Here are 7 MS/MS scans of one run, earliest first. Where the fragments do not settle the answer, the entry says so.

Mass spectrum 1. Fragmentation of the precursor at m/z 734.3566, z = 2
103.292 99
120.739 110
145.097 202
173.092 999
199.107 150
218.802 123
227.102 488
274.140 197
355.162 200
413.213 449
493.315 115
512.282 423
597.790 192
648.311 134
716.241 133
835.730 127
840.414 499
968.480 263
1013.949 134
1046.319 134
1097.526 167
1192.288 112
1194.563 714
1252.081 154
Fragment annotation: y3 = 413.213, y4 = 512.282, y7 = 840.414, y8 = 968.480, y9 = 1097.526, y10 = 1194.563, y10++ = 597.790, y11++ = 648.311, b2 = 173.092, b3 = 274.140, a2 = 145.097, int(TP) = 199.107, int(PQ(deam)) = 227.102, int(PQ(deam)Q) = 355.162
Candidate: TATPQ(deam)QAQEVHEK
ID confidence: fairly confident
Alternatives: none

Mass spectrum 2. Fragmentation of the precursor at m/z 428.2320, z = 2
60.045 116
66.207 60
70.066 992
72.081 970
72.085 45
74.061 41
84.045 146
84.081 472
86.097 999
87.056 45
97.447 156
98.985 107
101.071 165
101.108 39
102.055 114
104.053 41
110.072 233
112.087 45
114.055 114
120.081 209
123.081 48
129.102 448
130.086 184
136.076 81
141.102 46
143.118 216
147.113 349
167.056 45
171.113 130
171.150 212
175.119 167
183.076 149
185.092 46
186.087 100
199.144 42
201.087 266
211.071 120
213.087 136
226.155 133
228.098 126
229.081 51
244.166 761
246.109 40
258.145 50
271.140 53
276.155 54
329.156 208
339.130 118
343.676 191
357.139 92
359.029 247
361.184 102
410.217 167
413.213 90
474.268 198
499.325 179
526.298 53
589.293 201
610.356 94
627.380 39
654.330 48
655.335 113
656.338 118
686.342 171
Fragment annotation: y1 = 147.113, y2 = 244.166, y5 = 499.325, y6 = 627.380, b2 = 229.081, b3 = 357.139, y1-H2O = 129.102, y1-NH3 = 130.086, y2-H2O = 226.155, y6-NH3 = 610.356, b2-H2O = 211.071, b3-H2O = 339.130, a1 = 114.055, a2 = 201.087, int(QAA) = 271.140, imm(S) = 60.045, imm(P) = 70.066, imm(Q-NH3) = 84.045, imm(K-NH3) = 84.081, imm(L/I) = 86.097, imm(Q) = 101.071, imm(K) = 101.108
Candidate: (+26)-DSQAALPK
ID confidence: fairly confident
Alternatives: none

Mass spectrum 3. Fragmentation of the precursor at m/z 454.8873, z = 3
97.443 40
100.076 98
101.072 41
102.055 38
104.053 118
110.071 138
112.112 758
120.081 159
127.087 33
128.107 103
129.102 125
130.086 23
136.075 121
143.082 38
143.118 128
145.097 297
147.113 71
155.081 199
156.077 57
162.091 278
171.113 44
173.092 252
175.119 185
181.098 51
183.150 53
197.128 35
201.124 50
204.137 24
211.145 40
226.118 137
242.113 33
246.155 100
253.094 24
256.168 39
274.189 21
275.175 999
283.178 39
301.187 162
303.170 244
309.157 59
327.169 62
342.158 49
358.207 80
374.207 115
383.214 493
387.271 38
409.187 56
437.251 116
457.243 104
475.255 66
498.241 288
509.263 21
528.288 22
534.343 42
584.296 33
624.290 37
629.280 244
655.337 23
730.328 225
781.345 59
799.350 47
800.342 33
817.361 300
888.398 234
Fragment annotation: y1 = 175.119, y2 = 246.155, y3 = 383.214, y4 = 498.241, y5 = 629.280, y6 = 730.328, y7 = 817.361, y7++ = 409.187, y8 = 888.398, b2 = 303.170, b3 = 374.207, b4 = 475.255, y7-H2O = 799.350, y7-NH3 = 800.342, b4-H2O = 457.243, a1 = 162.091, a2 = 275.175, int(AT-CO) = 145.097, int(AT-H2O) = 155.081, int(AT) = 173.092, int(DH) = 253.094, imm(M) = 104.053, imm(H) = 110.071, imm(Y) = 136.075
Candidate: (+26)-YLATASTMDHAR
ID confidence: fairly confident
Alternatives: none

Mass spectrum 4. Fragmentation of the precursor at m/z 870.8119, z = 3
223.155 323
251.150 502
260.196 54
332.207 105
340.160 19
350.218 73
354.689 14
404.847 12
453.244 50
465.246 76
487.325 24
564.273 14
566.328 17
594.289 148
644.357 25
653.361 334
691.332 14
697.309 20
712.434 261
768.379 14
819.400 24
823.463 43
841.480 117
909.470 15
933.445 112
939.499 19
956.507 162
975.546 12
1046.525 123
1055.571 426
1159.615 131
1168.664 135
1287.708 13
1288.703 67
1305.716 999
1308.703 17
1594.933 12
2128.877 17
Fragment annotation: -
Candidate: none found

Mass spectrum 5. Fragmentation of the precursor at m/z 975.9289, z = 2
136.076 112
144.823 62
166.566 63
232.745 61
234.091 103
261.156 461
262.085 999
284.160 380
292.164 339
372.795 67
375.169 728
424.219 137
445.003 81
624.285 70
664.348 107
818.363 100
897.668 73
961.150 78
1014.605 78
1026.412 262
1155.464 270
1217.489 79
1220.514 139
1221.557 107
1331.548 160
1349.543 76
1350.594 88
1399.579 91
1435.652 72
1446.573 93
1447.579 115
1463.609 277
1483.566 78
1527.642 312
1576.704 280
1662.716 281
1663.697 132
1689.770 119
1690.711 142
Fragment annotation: y2 = 261.156, y3 = 424.219, y10 = 1220.514, y11 = 1349.543, y12 = 1463.609, y13 = 1576.704, y14 = 1689.770, b2 = 262.085, b3 = 375.169, b9 = 1026.412, b10 = 1155.464, b12 = 1399.579, b13 = 1527.642, b14 = 1690.711, y11-H2O = 1331.548, y12-NH3 = 1446.573, a2 = 234.091, a14 = 1662.716, int(YK) = 292.164, int(PFQYK) = 664.348, imm(Y) = 136.076, y12-NH3 13C = 1447.579
Candidate: TC(cam)LLNETGDEPFQYKN + a sodium ion in place of a proton (+21.982 Da) (site open)
ID confidence: fairly confident
Alternatives: none

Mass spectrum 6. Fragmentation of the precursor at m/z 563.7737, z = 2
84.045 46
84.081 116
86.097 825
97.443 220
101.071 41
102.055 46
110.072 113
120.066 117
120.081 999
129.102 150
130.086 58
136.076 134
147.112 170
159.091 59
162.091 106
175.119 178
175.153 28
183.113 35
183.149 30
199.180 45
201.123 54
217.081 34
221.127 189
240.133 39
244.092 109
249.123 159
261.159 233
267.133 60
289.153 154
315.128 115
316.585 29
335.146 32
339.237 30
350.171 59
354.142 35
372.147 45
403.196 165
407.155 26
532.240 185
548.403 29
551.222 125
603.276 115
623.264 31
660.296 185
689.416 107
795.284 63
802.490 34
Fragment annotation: y1 = 120.066, y2 = 267.133, b2 = 289.153, b3 = 403.196, b4 = 532.240, b5 = 603.276, b6 = 660.296, y1-H2O = 102.055, y2-H2O = 249.123, y3-H2O = 350.171, a2 = 261.159, int(VT-H2O) = 183.113, int(VT) = 201.123, int(NE) = 244.092, int(NEA) = 315.128, int(YNE) = 407.155, imm(E-H2O) = 84.045, imm(F) = 120.081, imm(Y) = 136.076
Candidate: (+26)-VYNEAGVTFT
ID confidence: fairly confident
Alternatives: none

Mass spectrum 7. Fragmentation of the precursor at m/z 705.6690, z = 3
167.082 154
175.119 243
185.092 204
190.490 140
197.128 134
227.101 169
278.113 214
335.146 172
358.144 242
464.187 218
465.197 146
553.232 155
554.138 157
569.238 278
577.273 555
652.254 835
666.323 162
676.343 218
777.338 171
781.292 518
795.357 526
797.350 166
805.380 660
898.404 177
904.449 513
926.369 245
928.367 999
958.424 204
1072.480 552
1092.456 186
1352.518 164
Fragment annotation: y1 = 175.119, y3 = 464.187, y4 = 577.273, y5 = 676.343, y6 = 805.380, y7 = 904.449, b5 = 569.238, b8 = 926.369, b10-H2O = 1092.456, int(PME) = 358.144
Candidate: C(cam)PDPVPMEPSVVEVIC(cam)ER with an M+2 precursor
ID confidence: fairly confident
Alternatives: none

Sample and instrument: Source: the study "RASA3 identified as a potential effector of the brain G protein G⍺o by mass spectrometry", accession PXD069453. Species of origin: Mus musculus. The study asks whether activated Gαo directly binds effector proteins in the brain. Gαo complexes were immunopurified from mouse brain lysates pretreated with GDP or GTPγS, with control IgG immunoprecipitations as negative controls, in triplicate, and analysed by LC-MS/MS to find proteins enriched with active Gαo. Sample details: material: whole brain lysate immunoprecipitate; treatment: control IgG IP; extract: gel plug in-gel tryptic digest. The digest was prepared with trypsin. Acquisition details: instrument Q Exactive Plus, fragmentation HCD.